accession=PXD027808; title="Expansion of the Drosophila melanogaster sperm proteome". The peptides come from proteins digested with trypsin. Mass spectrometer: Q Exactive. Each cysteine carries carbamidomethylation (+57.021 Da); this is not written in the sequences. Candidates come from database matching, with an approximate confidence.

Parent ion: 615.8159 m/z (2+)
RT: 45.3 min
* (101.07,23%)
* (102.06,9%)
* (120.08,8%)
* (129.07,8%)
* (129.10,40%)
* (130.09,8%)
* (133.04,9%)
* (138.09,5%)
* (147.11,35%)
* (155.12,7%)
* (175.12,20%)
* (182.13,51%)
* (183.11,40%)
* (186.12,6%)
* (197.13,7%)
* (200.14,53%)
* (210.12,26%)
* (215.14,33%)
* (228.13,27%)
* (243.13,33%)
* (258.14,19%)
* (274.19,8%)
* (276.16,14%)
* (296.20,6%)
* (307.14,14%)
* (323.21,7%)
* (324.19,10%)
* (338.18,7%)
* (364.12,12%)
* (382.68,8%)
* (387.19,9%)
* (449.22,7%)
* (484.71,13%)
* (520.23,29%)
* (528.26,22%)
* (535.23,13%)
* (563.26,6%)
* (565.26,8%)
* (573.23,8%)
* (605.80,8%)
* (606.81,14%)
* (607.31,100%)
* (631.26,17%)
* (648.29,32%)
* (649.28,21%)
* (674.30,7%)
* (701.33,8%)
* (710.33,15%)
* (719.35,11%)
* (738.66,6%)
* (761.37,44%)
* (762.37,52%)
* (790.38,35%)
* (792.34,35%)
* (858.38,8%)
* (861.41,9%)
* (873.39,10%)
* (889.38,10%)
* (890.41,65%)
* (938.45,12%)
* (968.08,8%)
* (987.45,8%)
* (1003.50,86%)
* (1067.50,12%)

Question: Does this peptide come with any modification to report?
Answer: None.

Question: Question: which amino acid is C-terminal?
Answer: That is lysine (K).

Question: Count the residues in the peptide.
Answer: The peptide is 10 residues long.

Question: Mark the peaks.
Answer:
a1	101.07
immonium E	102.06
y1-H2O	129.10
y1-NH3	130.09
y1	147.11
a2	200.14
b2-H2O	210.12
int IE-CO	215.14
b2	228.13
int IE	243.13
y2-H2O	258.14
y2	276.16
b3-H2O	323.21
b3-NH3	324.19
y3-H2O	387.19
y4	520.23
p-H2O²⁺	606.81
p-NH3²⁺	607.31
y5-NH3	631.26
y5	648.29
y6	761.37
y7-NH3	873.39
y7	890.41
b8-NH3	938.45
y8	1003.50
b9-NH3	1067.50

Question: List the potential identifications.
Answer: QVIELQDEEK
Estimated confidence: secure

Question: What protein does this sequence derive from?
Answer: Coiled-coil domain-containing protein 39 (CG17387-RA, B3DMK5), residues 422 to 431 (other genes whose proteins hold it: 1).

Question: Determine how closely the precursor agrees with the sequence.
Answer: The deviation from the calculated m/z of 615.8142 is +2.7 ppm.

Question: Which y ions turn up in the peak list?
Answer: y1, y2, y4, y5, y6, y7 and y8.